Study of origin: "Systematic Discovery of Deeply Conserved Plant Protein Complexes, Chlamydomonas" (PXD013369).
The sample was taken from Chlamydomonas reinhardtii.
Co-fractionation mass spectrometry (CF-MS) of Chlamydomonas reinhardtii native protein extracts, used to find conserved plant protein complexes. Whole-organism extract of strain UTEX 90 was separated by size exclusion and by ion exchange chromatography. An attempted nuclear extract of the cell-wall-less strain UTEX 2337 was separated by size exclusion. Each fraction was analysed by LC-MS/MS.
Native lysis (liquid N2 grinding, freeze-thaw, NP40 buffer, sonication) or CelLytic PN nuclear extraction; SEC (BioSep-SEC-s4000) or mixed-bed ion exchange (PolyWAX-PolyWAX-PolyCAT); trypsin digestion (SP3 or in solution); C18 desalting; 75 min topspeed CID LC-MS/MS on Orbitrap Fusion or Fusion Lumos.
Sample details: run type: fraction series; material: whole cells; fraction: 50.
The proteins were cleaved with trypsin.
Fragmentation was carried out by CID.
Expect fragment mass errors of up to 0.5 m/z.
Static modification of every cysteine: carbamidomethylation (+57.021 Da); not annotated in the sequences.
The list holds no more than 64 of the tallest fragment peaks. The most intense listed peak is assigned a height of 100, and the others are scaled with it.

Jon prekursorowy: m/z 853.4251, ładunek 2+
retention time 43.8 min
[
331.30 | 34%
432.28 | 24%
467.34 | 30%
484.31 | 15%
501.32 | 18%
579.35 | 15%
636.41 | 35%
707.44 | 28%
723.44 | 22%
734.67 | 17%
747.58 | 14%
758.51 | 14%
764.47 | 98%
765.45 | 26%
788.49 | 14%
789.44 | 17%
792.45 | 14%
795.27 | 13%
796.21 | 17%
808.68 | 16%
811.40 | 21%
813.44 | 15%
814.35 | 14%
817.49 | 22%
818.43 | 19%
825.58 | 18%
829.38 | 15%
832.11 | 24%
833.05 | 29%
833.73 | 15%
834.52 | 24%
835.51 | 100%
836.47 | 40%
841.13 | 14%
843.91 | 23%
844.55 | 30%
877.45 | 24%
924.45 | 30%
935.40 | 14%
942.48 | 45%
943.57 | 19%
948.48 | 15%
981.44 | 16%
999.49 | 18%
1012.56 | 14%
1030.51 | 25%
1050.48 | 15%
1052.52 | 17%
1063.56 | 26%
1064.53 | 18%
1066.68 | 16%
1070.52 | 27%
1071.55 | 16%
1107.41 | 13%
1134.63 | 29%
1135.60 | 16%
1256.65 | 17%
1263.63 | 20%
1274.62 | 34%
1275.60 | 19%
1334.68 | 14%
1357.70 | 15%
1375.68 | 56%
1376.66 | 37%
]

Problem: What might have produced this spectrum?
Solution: GTAAAAEADALGAGFTPSK
How sure: 99%
Could also be: none

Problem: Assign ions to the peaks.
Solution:
| m/z | ion |
|---|---|
| 331.30 | y3 |
| 432.28 | y4 |
| 579.35 | y5 |
| 636.41 | y6 |
| 707.44 | y7 |
| 764.47 | y8 |
| 877.45 | y9 |
| 948.48 | y10 |
| 1063.56 | y11 |
| 1134.63 | y12 |
| 1263.63 | y13 |
| 1334.68 | y14 |
| 758.51 | b9 |
| 829.38 | b10 |
| 942.48 | b11 |
| 999.49 | b12 |
| 1070.52 | b13 |
| 1274.62 | b15 |
| 1375.68 | b16 |
| 811.40 | b10-H2O |
| 924.45 | b11-H2O |
| 981.44 | b12-H2O |
| 1052.52 | b13-H2O |
| 1256.65 | b15-H2O |
| 1357.70 | b16-H2O |
| 844.55 | p-H2O++ |
| 765.45 | y8 isotope |
| 943.57 | b11 isotope |
| 1064.53 | y11 isotope |
| 1071.55 | b13 isotope |
| 1135.60 | y12 isotope |
| 1275.60 | b15 isotope |
| 1376.66 | b16 isotope |